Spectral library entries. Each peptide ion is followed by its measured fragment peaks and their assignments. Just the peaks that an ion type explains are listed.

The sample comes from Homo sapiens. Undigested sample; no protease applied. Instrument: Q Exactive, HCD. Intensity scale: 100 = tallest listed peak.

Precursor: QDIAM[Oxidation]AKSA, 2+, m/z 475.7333
84.045 / 24 (imm(Q-NH3))
84.081 / 39 (imm(K-NH3))
86.097 / 100 (imm(L/I))
90.056 / 14 (y1)
101.071 / 14 (a1)
159.076 / 13 (y2-H2O)
177.087 / 28 (y2)
216.098 / 8 (a2)
244.094 / 12 (b2)
340.151 / 7 (b3-NH3)
376.219 / 10 (y4)
411.193 / 9 (b4-NH3)
422.206 / 8 (b8-H2O++)
466.730 / 31 (p-H2O++)
523.252 / 11 (y5)
594.291 / 14 (y6)
ID confidence: confident

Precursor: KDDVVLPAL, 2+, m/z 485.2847
70.066 / 97 (imm(P))
72.081 / 21 (imm(V))
84.081 / 19 (imm(K-NH3))
86.097 / 100 (imm(L/I))
132.102 / 50 (y1)
141.102 / 13 (internal PA-CO)
169.097 / 40 (internal PA)
203.139 / 8 (y2)
211.144 / 4 (internal LP)
244.129 / 6 (b2)
282.180 / 3 (y3-H2O)
300.192 / 68 (y3)
314.173 / 4 (internal DVV)
330.129 / 3 (internal DDV)
384.216 / 4 (b7++)
413.276 / 6 (y4)
429.198 / 4 (internal DDVV)
458.224 / 6 (b4)
529.299 / 3 (a5)
557.293 / 21 (b5)
642.382 / 14 (a6)
652.361 / 5 (b6-H2O)
670.376 / 76 (b6)
810.471 / 3 (a8)
838.466 / 20 (b8)
ID confidence: confident